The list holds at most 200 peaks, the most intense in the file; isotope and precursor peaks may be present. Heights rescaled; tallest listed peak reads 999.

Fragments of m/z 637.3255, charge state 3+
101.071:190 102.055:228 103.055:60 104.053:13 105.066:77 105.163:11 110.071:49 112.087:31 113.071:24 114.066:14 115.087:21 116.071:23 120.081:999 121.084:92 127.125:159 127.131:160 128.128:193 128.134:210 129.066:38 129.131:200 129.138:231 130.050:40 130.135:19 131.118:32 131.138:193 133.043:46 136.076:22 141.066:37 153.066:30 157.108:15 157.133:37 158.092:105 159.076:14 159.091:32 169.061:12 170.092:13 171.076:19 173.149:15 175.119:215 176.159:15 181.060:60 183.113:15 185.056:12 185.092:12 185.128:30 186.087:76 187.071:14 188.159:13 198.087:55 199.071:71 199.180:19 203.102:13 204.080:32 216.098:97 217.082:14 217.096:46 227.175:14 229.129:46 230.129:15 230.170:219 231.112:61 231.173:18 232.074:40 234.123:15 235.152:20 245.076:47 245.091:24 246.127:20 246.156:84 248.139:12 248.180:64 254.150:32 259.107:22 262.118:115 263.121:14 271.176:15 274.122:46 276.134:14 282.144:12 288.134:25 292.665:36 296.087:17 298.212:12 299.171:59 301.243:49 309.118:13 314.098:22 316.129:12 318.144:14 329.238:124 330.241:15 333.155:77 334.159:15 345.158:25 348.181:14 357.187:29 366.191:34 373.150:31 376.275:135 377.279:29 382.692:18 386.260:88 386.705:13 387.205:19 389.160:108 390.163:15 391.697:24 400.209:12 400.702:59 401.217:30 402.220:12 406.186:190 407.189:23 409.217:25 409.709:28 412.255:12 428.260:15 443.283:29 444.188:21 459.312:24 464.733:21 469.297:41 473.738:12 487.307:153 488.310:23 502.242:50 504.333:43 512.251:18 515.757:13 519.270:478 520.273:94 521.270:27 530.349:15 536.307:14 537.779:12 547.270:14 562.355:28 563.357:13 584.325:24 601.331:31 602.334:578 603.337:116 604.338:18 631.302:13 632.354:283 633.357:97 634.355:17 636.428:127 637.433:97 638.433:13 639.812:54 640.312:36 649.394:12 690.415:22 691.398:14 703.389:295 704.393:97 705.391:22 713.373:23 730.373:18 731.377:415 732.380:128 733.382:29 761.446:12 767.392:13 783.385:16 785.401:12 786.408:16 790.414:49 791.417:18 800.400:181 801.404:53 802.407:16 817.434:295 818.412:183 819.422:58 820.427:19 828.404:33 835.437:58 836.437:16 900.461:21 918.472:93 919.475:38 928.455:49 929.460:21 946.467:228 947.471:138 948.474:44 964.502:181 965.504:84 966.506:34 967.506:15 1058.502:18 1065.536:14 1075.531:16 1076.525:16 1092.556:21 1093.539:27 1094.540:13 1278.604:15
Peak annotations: y1+ = 175.119, y2+ = 246.156, y3+ = 406.186, y4+ = 519.270, y5+ = 632.354, y6+ = 703.389, y7+ = 817.434, y7++ = 409.217, y8+ = 964.502, y9+ = 1092.556, b1+ = 329.238, b2+ = 386.260, b3+ = 487.307, b4+ = 602.334, b5+ = 731.377, b6+ = 818.412, b7+ = 946.467, b8+ = 1093.539, b10+ = 1278.604, y1-H2O+ = 157.108, y1-NH3+ = 158.092, y2-NH3+ = 229.129, y3-NH3+ = 389.160, y4-NH3+ = 502.242, b3-H2O+ = 469.297, b4-H2O+ = 584.325, b5-H2O+ = 713.373, b6-H2O+ = 800.400, b7-H2O+ = 928.455, b8-H2O+ = 1075.531, a1+ = 301.243, a3+ = 459.312, a6+ = 790.414, a7+ = 918.472, a8+ = 1065.536, internal GT-H2O = 141.066, internal AI-CO = 157.133, internal GT = 159.076, internal AI = 185.128, internal NA = 186.087, internal SQ-H2O = 198.087, internal TD-H2O = 199.071, internal IL-CO = 199.180, internal C(cam)A-CO = 204.080, internal SQ = 216.098, internal TD = 217.082, internal IL = 227.175, internal C(cam)A = 232.074, internal FN-CO = 234.123, internal DE = 245.076, internal LC(cam)-CO = 246.127, internal QF-CO = 248.139, internal FN = 262.118, internal LC(cam) = 274.122, internal QF = 276.134, internal AIL = 298.212, internal NAI = 299.171, internal FNA = 333.155, internal LC(cam)A = 345.158, internal ILC(cam) = 387.205, internal NAIL = 412.255, Q immonium = 101.071, E immonium = 102.055, R-NH3 immonium = 112.087, F immonium = 120.081, C(cam) immonium = 133.043, cleaved tag = 230.170, tag reporter = 127.125, tag reporter = 127.131, tag reporter = 128.128, tag reporter = 128.134, tag reporter = 129.131, tag reporter = 129.138, tag reporter = 130.135, tag reporter = 131.138, F immonium 13C = 121.084, cleaved tag 13C = 231.173, internal FN 13C = 263.121, b1+ 13C = 330.241, internal FNA 13C = 334.159, y3-NH3+ 13C = 390.163, y3+ 13C = 407.189, b3+ 13C = 488.310, y4+ 13C = 520.273, b4+ 13C = 603.337, b4+ 13C2 = 604.338, y5+ 13C = 633.357, y6+ 13C = 704.393, y6+ 13C2 = 705.391, b5+ 13C = 732.380, b5+ 13C2 = 733.382, a6+ 13C = 791.417, b6-H2O+ 13C = 801.404, b6-H2O+ 13C2 = 802.407, b6+ 13C = 819.422, b6+ 13C2 = 820.427, a7+ 13C = 919.475, b7-H2O+ 13C = 929.460, b7+ 13C = 947.471, b7+ 13C2 = 948.474, y8+ 13C = 965.504, y8+ 13C2 = 966.506, y8+ 13C3 = 967.506, b8-H2O+ 13C = 1076.525, b8+ 13C = 1094.540
Proposed sequence: (tmt)-VGTDESQFNAILC(cam)AR, confident, 99%
Elemental formula: C78[13C]4H133N22[15N]O27S; Cleavages seen: 14 of 14; Organism: Oreochromis niloticus

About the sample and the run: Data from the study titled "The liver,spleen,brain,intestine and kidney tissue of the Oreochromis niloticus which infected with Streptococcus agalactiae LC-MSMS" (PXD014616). Sample source (organism): Oreochromis niloticus niloticus. Nile tilapia were infected with a virulent Streptococcus agalactiae strain (HN016) or its attenuated passage-derived strain (YM001), alongside uninfected controls, to study how the pathogen causes acute meningitis. Host tissues were analysed by TMT-labelled quantitative proteomics with high-pH peptide fractionation. Sample details: fraction: 10. Proteins were subjected to digestion with trypsin. Note that the data were acquired on Q Exactive with HCD fragmentation.